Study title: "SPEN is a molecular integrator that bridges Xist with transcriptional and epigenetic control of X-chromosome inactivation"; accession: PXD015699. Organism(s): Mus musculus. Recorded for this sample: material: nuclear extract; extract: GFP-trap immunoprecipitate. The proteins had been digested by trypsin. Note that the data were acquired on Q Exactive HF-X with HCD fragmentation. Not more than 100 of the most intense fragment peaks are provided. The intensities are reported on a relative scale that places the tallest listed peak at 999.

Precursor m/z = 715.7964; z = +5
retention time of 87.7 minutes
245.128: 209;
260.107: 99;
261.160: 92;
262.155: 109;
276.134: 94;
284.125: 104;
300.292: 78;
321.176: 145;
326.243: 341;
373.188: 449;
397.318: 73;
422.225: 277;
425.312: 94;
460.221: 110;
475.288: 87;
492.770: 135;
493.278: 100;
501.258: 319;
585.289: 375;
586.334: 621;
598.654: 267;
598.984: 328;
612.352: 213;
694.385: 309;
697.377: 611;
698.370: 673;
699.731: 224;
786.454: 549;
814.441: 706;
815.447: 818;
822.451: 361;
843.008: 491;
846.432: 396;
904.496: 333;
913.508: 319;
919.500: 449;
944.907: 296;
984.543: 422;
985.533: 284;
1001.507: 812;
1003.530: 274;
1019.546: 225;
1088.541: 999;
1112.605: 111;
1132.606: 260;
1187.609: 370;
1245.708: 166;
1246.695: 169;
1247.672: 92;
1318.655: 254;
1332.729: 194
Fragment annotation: 475.288 is y4, 612.352 is y5 +H, 1001.507 is y8 +PYE, 501.258 is y8^2, 1088.541 is y9 +S, 1187.609 is y10 +V, 1318.655 is y11 +M, 1132.606 is y19^2, 326.243 is b3 +LVL, 425.312 is b4 +V, 786.454 is b14^2, 843.008 is b15^2 +L, 397.318 is a4, 373.188 is int(PFQ), 460.221 is int(SPFQ)
Putative IDs:
1. LVLVKPLGDRGYLFLLSPFQMVSPYEHQTVK (90%)
Mods: none
Calculated mass: 3573.9422 Da
Matched intensity: 34%
Backbone bonds with an ion: 11 of 30
Species: Mus musculus
Precursor neutral mass: 3573.946 Da
Residues the ladder does not order: L1-L3, K5-Y12, L13-F14, L16-Q20, P24-E26, Q28-K31